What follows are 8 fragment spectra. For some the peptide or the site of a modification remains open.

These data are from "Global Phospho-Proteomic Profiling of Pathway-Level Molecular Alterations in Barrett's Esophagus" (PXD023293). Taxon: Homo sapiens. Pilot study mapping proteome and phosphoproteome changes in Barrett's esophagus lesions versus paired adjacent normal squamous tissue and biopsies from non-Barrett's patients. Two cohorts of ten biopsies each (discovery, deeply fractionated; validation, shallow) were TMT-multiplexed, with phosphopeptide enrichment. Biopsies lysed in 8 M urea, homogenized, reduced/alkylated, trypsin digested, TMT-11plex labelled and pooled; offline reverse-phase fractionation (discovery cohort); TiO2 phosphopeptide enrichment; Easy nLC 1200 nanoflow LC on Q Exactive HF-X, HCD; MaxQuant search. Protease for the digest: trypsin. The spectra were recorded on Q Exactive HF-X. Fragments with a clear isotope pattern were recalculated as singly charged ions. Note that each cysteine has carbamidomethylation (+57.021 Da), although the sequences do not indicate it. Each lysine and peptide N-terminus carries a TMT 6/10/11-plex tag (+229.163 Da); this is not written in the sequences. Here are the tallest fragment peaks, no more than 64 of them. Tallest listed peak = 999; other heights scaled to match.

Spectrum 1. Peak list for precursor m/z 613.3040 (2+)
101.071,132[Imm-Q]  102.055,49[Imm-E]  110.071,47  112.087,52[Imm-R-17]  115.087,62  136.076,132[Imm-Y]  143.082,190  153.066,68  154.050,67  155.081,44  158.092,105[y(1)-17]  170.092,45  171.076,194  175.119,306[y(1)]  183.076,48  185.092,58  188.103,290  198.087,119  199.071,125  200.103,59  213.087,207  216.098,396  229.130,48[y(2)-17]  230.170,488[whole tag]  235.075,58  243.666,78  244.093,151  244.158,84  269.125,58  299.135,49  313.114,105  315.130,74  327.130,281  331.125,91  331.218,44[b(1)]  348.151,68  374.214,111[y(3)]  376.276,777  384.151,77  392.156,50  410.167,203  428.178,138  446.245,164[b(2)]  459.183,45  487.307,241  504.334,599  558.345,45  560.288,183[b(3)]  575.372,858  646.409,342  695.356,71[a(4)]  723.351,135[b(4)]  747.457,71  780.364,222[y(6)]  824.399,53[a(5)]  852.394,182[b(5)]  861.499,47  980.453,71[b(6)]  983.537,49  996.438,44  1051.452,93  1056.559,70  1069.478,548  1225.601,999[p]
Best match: TDNYEQAR - firm, 99%

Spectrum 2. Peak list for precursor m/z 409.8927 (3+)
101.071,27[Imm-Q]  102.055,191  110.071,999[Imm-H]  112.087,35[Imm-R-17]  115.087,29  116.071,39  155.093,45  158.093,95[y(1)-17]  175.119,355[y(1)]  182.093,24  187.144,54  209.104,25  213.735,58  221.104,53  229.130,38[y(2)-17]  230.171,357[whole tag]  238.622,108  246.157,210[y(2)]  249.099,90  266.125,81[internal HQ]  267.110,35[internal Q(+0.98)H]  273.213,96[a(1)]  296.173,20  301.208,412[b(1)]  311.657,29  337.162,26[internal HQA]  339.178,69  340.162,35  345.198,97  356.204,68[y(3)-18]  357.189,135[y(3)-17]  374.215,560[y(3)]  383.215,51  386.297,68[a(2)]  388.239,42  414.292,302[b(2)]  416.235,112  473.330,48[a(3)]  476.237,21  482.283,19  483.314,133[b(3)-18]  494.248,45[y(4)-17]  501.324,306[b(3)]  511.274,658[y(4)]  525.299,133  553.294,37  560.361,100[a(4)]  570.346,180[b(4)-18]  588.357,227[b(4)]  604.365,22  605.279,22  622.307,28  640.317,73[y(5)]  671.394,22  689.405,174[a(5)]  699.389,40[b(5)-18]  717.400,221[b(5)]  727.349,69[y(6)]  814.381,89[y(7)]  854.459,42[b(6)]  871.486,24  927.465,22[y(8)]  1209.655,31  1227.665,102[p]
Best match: ALSSQ(+0.98)HQAR - firm, 99%

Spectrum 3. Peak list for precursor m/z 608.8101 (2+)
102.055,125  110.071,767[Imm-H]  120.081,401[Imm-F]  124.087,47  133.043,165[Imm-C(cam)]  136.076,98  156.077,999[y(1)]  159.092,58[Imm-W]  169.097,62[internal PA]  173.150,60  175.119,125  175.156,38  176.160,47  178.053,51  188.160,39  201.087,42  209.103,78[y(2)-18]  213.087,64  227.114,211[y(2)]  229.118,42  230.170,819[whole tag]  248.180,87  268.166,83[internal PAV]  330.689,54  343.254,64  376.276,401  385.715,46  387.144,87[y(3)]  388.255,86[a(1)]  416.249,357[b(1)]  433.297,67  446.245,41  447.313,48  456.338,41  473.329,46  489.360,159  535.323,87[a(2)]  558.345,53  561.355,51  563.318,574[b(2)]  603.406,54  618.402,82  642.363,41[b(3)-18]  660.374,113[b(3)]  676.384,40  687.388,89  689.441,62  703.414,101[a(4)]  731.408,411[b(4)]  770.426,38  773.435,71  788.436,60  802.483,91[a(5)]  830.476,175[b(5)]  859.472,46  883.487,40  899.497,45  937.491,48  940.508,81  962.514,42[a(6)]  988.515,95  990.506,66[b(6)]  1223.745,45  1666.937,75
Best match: WFPAVCAH - firm, 99%

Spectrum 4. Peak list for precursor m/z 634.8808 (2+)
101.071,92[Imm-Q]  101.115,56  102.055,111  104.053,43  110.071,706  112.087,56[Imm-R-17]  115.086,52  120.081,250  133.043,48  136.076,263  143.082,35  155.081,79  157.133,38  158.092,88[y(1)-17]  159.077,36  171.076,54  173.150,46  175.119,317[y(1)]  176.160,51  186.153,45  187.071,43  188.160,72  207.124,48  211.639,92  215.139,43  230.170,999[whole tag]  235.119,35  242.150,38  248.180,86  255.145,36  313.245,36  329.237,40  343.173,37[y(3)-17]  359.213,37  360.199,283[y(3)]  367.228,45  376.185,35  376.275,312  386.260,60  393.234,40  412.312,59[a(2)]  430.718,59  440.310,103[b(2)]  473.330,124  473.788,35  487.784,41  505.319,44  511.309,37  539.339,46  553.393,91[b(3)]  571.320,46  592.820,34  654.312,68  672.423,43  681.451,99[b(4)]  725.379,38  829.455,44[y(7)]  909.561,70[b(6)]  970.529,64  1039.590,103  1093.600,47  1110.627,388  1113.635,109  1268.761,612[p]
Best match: PILQIDNAR - firm, 98%

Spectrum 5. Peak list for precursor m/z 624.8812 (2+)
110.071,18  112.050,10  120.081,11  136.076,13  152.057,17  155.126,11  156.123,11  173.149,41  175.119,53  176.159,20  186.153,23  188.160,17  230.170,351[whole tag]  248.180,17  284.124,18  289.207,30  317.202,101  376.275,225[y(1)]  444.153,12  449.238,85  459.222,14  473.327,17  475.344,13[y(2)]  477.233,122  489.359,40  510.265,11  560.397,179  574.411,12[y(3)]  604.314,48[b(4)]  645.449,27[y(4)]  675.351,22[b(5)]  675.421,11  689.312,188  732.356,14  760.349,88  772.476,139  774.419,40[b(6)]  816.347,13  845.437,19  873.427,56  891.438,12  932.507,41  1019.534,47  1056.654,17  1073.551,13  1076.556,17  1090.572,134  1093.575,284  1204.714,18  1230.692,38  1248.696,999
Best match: GTTDAVVK - fair, 70%; or another sequence or form - speculative, 30%

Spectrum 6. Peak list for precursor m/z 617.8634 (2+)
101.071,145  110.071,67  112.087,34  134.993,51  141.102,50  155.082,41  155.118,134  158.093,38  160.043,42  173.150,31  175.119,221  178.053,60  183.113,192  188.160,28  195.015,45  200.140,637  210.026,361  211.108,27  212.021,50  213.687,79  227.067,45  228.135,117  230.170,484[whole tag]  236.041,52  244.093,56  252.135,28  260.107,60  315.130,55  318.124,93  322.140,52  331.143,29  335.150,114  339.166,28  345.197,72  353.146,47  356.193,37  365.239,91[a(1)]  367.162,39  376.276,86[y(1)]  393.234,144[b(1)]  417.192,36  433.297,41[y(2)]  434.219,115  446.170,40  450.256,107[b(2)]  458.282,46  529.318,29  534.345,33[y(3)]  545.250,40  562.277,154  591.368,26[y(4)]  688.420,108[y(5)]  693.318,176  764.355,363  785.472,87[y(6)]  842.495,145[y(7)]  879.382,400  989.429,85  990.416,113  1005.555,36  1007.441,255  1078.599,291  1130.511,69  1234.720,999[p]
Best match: YGPPGTGK - good, 90%

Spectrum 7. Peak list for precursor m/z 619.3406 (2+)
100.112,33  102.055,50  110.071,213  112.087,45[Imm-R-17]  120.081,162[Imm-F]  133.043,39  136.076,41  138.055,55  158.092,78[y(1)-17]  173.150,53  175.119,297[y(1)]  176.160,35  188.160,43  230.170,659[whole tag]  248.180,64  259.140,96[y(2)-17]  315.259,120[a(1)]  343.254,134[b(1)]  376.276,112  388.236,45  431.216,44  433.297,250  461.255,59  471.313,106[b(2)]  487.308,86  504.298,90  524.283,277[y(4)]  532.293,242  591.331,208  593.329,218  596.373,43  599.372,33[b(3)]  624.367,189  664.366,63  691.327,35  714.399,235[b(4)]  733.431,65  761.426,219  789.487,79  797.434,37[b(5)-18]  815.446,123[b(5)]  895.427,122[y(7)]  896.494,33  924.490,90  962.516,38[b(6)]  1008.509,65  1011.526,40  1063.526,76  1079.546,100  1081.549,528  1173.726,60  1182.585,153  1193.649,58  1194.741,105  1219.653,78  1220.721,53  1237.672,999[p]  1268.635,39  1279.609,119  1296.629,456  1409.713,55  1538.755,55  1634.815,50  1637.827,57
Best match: IQQN(+0.98)TFTR - firm, 98%

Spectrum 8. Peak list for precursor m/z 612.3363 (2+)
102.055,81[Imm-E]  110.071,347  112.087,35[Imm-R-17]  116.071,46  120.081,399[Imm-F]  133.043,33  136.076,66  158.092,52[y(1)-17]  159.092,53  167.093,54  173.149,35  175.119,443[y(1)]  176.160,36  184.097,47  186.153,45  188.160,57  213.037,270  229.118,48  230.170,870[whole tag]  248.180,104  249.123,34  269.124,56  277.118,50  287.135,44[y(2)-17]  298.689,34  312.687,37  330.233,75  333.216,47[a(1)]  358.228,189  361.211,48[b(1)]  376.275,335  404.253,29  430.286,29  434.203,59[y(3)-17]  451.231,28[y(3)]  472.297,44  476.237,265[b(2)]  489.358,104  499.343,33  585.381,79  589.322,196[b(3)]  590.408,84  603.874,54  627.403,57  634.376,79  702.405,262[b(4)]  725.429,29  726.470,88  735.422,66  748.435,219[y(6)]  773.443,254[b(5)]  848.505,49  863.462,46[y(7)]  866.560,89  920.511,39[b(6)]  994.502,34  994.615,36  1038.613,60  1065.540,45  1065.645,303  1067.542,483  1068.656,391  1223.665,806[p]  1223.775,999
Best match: MDLLAFER - firm, 99%